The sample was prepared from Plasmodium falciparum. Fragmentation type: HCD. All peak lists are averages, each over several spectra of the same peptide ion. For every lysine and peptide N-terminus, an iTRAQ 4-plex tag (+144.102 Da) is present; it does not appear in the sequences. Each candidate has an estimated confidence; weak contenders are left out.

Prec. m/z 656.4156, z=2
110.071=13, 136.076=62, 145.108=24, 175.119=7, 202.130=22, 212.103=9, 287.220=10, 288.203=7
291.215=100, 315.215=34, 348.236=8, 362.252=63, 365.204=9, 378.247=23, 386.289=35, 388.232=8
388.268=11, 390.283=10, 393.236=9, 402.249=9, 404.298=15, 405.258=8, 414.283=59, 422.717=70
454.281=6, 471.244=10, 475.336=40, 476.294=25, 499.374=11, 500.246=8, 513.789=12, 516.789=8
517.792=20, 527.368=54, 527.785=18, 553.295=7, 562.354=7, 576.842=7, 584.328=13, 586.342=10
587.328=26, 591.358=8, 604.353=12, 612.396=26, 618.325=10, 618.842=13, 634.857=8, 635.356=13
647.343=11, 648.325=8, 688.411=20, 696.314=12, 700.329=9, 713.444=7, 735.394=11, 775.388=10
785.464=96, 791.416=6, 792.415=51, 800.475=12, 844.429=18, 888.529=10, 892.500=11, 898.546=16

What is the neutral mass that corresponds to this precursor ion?
Evaluating 2 × (m/z − 1.00728) gives 1310.817 Da.

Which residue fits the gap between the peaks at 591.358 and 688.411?
The two peaks differ by 97.053; this matches proline (P), residue mass 97.053.

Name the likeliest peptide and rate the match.
GLVLPPNVSK - secure

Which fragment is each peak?
145.108 [cleaved tag]; 202.130 [b1]; 287.220 [a2]; 291.215 [y1]; 315.215 [b2]; 378.247 [y2]; 386.289 [a3]; 393.236 [y6^2]; 414.283 [b3]; 499.374 [a4]; 527.368 [b4]; 591.358 [y4]; 688.411 [y5]; 785.464 [y6]; 898.546 [y7]